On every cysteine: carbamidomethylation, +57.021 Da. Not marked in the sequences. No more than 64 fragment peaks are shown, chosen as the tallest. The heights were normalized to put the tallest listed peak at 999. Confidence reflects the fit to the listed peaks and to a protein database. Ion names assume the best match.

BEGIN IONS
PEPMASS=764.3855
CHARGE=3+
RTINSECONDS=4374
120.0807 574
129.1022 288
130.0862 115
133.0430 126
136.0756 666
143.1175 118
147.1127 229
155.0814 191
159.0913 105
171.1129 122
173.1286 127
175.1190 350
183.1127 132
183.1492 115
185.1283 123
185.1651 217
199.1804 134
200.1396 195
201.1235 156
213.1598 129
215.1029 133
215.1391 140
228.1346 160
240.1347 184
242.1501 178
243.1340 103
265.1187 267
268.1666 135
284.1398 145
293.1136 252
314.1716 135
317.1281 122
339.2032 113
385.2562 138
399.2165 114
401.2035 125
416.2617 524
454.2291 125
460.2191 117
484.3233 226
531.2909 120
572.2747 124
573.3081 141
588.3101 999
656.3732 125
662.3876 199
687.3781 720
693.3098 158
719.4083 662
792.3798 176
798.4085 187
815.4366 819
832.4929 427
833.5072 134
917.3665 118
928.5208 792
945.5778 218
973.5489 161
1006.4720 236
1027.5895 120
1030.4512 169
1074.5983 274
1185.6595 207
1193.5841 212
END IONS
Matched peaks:
147.11	y1+
662.39	y6+
719.41	y7+
832.49	y8+
945.58	y9+
317.13	b3+
917.37	b8+
1030.45	b9+
129.10	y1-H2O+
130.09	y1-NH3+
133.04	imm C(cam)
136.08	imm Y
Best hit: AMNLEEDNIGCVILGPYAAIK
Confidence in the match: probable, 90%
Runners-up: none in contention
Modifications: only the fixed ones
Molecular formula: C100H163N25O32S2
Matched intensity: 22%
Backbone bonds with an ion: 8 of 20
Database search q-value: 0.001
Source protein: ATP synthase subunit alpha (atpA, A0A857DK31)
Observed mass: 2290.135 Da
Stretches of unproven order: A1-N3, L4-N8, G10-V12, P16-I20

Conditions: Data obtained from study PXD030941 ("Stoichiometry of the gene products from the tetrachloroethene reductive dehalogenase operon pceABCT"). Species sampled: Dehalobacter restrictus. Proteins were subjected to digestion with trypsin. Setup: Orbitrap Exploris 480, HCD.